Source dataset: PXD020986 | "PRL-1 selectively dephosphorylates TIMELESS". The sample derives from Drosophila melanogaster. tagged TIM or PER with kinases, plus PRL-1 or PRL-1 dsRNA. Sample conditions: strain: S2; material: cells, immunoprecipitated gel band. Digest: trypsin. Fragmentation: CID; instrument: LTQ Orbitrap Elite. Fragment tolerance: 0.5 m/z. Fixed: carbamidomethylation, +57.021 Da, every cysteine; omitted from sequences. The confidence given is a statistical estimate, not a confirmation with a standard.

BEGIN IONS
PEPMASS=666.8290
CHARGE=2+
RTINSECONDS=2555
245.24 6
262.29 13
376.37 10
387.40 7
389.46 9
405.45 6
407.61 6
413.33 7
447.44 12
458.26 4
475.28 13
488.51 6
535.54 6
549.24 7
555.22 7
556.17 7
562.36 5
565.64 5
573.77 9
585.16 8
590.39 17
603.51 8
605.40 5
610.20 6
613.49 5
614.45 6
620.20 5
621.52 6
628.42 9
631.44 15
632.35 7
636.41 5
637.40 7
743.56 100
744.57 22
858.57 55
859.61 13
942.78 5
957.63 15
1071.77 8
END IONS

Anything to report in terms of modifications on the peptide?
Nope.

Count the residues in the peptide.
12 residues in total.

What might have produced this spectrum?
#1 FNNVDPGTVVDR | 0.99

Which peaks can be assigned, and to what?
- b_2-NH3+, 245.24
- b_2+, 262.29
- b_3+, 376.37
- y_3+, 389.46
- a_4+, 447.44
- b_4-NH3+, 458.26
- b_4+, 475.28
- y_4+, 488.51
- a_5+, 562.36
- b_5+, 590.39
- y_6-H2O+, 628.42
- y_7+, 743.56
- y_8+, 858.57
- y_8+ 13C, 859.61
- y_9+, 957.63
- y_10+, 1071.77

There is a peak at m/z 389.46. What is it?
m/z 389.46 is y_3+: the last 3 residues (VDR), charge 1+.

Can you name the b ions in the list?
b2, b3, b4 and b5.

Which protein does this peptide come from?
Protein argonaute-2 (AGO2, Q9VUQ5), residues 1093 to 1104; number of other genes with the same peptide: 1.

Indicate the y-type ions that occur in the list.
y3, y4, y7, y8, y9 and y10.